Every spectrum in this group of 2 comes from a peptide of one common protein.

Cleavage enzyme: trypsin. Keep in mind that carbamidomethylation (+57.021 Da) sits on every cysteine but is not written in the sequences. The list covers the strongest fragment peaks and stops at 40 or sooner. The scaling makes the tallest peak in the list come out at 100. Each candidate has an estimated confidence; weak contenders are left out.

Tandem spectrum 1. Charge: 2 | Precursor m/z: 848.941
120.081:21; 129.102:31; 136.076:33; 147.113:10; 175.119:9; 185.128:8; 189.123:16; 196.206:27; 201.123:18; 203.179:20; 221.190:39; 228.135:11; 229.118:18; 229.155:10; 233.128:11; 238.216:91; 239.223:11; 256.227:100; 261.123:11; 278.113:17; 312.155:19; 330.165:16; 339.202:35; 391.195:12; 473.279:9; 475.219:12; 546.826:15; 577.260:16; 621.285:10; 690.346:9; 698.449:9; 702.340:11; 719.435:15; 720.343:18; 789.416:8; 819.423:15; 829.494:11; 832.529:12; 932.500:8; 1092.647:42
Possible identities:
1. DLTYQVVLGEYNLAV (prob. 99%)
Annotation: imm Y (136.076); b3-H2O (312.155); b2 (229.118); a2 (201.123); y2 (189.123); b3 (330.165); b7 (819.423); int YQV (391.195); b4-H2O (475.219); b6-H2O (702.340); b5 (621.285); y6-H2O (690.346); b8 (932.500)

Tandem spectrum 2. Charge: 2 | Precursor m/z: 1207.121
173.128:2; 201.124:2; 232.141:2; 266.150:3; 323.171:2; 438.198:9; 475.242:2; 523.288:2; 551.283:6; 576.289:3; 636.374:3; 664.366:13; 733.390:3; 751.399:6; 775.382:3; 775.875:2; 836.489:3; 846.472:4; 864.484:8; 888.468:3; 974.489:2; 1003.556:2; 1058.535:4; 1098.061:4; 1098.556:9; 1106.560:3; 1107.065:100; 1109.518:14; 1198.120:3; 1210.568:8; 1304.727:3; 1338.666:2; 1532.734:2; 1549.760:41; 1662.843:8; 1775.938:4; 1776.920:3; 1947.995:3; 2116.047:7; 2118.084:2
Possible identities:
1. SLPPAGDILPNKTPCYITGWGR (prob. 99%)
Annotation: y20++ (1107.065); y13 (1549.760); y9 (1109.518); int PPAGD (438.198); y20-NH3++ (1098.556); y14 (1662.843); b9 (864.484); y10 (1210.568); b8 (751.399); int PPAGDI (551.283); y20-H2O++ (1098.061); b9-H2O (846.472); y19++ (1058.535); y15 (1775.938); int PPA (266.150); y13++ (775.382); y15++ (888.468); precursor-H2O++ (1198.120); b8-H2O (733.390); b13 (1304.727); a9 (836.489); y5 (576.289); y17++ (974.489); y11 (1338.666); b2 (201.124); a2 (173.128); y13-NH3 (1532.734); y2 (232.141); b6 (523.288); y4 (475.242); int PPAG (323.171)

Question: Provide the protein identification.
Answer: Chymotrypsin-like elastase family member 3A (CELA3A, P09093, Homo sapiens).

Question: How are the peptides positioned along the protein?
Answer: DLTYQVVLGEYNLAV (78-92), SLPPAGDILPNKTPCYITGWGR (143-164).

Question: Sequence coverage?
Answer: Coverage 14% (37/270 residues).